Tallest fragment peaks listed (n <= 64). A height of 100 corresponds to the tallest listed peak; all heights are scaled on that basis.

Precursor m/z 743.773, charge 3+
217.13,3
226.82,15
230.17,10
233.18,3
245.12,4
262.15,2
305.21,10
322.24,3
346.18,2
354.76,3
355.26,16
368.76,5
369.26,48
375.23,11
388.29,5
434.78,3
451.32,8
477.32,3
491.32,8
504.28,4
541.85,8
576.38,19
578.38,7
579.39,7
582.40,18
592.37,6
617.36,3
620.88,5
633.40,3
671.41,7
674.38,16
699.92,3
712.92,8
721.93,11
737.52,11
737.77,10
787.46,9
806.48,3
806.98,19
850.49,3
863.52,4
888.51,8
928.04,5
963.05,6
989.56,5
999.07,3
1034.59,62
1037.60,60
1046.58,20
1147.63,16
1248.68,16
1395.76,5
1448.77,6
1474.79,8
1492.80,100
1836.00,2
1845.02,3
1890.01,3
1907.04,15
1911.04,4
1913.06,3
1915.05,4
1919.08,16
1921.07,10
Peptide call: (+304.21)-K(+304.21)PFTTGTTLGIELSR
Match confidence: 0.99
Other candidates: n/a
Mods: a TMTpro tag on the N-terminus and a TMTpro tag on K1; Molecular formula: C88[13C]14H171N21[15N]4O29; Theoretical neutral mass: 2228.3026 Da; Organism: Bdellovibrio bacteriovorus; Neutral mass: 2228.297 Da; Residues whose order the peaks leave open: S14-R15
Ions assigned:
217.13,3 "none"
226.82,15 "none"
230.17,10 "none"
233.18,3 "none"
245.12,4 "y2-NH3+"
262.15,2 "y2+"
305.21,10 "cleaved tag"
322.24,3 "none"
346.18,2 "PFT internal"
354.76,3 "none"
355.26,16 "none"
368.76,5 "none"
369.26,48 "b1++"
375.23,11 "y3+"
388.29,5 "none"
434.78,3 "none"
451.32,8 "none"
477.32,3 "none"
491.32,8 "b3++"
504.28,4 "y4+"
541.85,8 "b4++"
576.38,19 "none"
578.38,7 "none"
579.39,7 "none"
582.40,18 "none"
592.37,6 "b5++"
617.36,3 "y5+"
620.88,5 "b6++"
633.40,3 "none"
671.41,7 "b7++"
674.38,16 "y6+"
699.92,3 "none"
712.92,8 "b8-H2O++"
721.93,11 "b8++"
737.52,11 "b1+"
737.77,10 "prec-H2O+++"
787.46,9 "y7+"
806.48,3 "none"
806.98,19 "b10++"
850.49,3 "none"
863.52,4 "b11++"
888.51,8 "y8+"
928.04,5 "b12++"
963.05,6 "none"
989.56,5 "y9+"
999.07,3 "none"
1034.59,62 "none"
1037.60,60 "none"
1046.58,20 "y10+"
1147.63,16 "y11+"
1248.68,16 "y12+"
1395.76,5 "y13+"
1448.77,6 "none"
1474.79,8 "y14-H2O+"
1492.80,100 "y14+"
1836.00,2 "none"
1845.02,3 "none"
1890.01,3 "none"
1907.04,15 "none"
1911.04,4 "none"
1913.06,3 "none"
1915.05,4 "none"
1919.08,16 "none"
1921.07,10 "none"

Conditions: Sample species: Bdellovibrio bacteriovorus HD100. The peptides come from proteins digested with trypsin. MS used: Orbitrap Fusion Lumos.